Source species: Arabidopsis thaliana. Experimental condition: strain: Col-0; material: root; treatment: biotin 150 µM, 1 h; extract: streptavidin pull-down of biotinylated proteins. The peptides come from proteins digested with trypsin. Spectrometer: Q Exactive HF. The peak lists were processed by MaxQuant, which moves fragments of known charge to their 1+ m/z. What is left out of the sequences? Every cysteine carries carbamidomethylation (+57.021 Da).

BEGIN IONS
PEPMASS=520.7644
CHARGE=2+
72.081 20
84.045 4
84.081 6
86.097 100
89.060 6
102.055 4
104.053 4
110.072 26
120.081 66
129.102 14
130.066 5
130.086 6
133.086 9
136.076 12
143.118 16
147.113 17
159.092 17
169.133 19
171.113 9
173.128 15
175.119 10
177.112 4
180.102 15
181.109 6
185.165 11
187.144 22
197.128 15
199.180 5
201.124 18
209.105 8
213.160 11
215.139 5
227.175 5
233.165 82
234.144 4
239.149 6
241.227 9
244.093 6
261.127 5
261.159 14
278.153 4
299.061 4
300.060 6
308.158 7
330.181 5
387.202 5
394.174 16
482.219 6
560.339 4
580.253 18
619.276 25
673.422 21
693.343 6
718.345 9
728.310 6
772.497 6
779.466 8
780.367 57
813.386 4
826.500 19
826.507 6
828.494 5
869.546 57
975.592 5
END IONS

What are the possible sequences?
FISLWCSK
Chance of being right: 99%

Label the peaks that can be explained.
147.113 → y1+
234.144 → y2+
394.174 → y3+
580.253 → y4+
693.343 → y5+
780.367 → y6+
261.159 → b2+
129.102 → y1-H2O+
130.086 → y1-NH3+
330.181 → b3-H2O+
233.165 → a2+
173.128 → int. IS-CO
201.124 → int. IS
387.202 → int. SLW
84.081 → imm(K-NH3)
86.097 → imm(L/I)
120.081 → imm(F)
159.092 → imm(W)